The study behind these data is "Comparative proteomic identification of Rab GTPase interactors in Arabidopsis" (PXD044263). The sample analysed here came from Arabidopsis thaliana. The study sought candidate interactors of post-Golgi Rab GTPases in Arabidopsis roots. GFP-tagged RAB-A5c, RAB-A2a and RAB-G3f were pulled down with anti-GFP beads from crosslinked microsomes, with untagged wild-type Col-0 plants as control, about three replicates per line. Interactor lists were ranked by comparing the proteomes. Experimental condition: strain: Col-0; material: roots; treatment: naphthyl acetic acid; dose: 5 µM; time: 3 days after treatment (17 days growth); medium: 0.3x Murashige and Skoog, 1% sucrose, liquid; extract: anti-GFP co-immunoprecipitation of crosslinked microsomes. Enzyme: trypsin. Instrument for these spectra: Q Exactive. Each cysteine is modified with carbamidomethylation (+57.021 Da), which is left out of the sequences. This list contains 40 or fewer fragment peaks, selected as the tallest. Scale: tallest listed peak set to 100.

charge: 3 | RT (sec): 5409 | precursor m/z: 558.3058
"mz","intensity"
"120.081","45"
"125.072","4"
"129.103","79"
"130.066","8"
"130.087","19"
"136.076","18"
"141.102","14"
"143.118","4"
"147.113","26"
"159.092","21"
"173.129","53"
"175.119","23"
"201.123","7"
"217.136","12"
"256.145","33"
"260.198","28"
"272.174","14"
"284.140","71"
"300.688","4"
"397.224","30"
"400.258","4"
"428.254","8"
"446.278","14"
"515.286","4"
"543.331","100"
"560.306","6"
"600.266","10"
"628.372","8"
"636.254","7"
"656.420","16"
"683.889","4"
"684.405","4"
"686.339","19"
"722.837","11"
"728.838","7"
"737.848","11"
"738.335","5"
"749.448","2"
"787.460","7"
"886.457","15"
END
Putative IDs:
1. SLKEGLEEMLPWLK - secure
Modified residues: none
Elemental formula: C77H125N17O22S
Monoisotopic mass: 1671.8906 Da
Error: +3.0 ppm
Explained intensity: 69%
Residues whose order the peaks leave open: S1-L2, K3-G5
Interpreted peaks: [(129.103, "y1-H2O"), (130.087, "y1-NH3"), (147.113, "y1"), (159.092, "immonium W"), (173.129, "a2"), (201.123, "b2"), (256.145, "int. PW-CO"), (260.198, "y2"), (284.140, "int. PW"), (397.224, "int. LPW"), (428.254, "int. LKEG"), (446.278, "y3"), (515.286, "b5"), (543.331, "y4"), (628.372, "b6"), (656.420, "y5"), (787.460, "y6"), (886.457, "b8")]